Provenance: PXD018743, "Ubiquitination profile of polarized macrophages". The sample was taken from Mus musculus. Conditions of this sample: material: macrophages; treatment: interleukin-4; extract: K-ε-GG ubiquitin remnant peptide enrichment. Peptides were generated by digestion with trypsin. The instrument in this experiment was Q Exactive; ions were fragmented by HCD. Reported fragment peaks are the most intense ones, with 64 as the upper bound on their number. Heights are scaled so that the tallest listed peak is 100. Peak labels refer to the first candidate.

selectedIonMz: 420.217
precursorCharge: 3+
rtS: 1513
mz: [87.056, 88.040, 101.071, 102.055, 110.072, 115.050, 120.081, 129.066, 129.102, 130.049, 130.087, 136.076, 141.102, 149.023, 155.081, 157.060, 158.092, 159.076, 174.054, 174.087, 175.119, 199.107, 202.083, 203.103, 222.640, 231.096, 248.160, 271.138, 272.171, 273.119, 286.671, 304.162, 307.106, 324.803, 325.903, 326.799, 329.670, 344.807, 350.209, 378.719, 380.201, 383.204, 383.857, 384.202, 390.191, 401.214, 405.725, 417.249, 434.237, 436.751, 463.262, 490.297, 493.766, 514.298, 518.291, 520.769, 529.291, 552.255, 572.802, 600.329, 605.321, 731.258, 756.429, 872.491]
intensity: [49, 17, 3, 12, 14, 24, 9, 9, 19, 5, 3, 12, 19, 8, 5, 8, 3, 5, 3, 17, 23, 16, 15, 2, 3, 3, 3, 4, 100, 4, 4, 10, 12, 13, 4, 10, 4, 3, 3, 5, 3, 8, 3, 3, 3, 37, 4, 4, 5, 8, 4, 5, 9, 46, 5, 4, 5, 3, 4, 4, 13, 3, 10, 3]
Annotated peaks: 175.12 = y1, 272.17 = y2, 401.21 = y3, 514.30 = y4, 756.43 = y5, 378.72 = y5 2+, 493.77 = y7 2+, 529.29 = y8 2+, 572.80 = y9 2+, 202.08 = b2, 273.12 = b3, 158.09 = y1-NH3, 383.20 = y3-H2O, 434.24 = y6-H2O 2+, 520.77 = y8-NH3 2+, 87.06 = a1, 174.09 = a2, 159.08 = SA internal, 203.10 = TE-CO internal, 231.10 = TE internal, 102.06 = imm E
Potential peptides:
* NSATEK(+114.04)IEPR: 0.99
Modified residues: a diglycine remnant of ubiquitin on K6
Bond coverage: 8 of 9
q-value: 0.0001
Measured neutral mass: 1257.629 Da